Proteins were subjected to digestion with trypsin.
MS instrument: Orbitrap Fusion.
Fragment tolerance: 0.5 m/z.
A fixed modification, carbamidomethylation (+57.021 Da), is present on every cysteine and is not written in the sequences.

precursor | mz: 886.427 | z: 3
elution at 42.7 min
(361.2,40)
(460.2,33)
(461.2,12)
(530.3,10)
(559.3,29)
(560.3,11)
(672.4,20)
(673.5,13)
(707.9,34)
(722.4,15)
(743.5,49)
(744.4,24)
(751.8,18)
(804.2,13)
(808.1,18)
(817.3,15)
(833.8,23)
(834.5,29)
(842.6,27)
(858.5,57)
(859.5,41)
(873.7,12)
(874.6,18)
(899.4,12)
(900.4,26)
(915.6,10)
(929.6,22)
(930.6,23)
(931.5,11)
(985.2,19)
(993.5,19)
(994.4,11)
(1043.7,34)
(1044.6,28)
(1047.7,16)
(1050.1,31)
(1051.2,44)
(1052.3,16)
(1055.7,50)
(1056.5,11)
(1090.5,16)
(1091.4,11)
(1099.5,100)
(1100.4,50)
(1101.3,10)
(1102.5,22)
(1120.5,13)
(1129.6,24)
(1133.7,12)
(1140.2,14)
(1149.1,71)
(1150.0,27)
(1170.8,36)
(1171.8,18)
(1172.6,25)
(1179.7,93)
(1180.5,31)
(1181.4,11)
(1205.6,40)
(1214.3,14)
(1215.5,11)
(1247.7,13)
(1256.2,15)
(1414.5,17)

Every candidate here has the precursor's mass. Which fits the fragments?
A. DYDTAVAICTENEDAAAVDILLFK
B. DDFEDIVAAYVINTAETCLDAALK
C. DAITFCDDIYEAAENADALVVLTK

C: DAITFCDDIYEAAENADALVVLTK. The number of matched b and y ions is 1 for A, 4 for B and 17 for C.

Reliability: firm
Fragment ions: y3 (361.2), y4 (460.2), y4+i (461.2), b5-H2O (530.3), y5 (559.3), y5+i (560.3), y6 (672.4), b12(2+) (707.9), y14(2+) (722.4), y7 (743.5), y7+i (744.4), y15(2+) (804.2), y8 (858.5), b16(2+) (900.4), y9 (929.6), b18(2+) (993.5), y10 (1043.7), y10+i (1044.6), b19(2+) (1050.1), b9 (1051.2), b9+i (1052.3), y19(2+) (1055.7), b20-H2O(2+) (1090.5), b20(2+) (1099.5), b21-H2O(2+) (1140.2), b21(2+) (1149.1), y11 (1172.6), y21(2+) (1179.7), b22(2+) (1205.6), b23(2+) (1256.2), b12 (1414.5)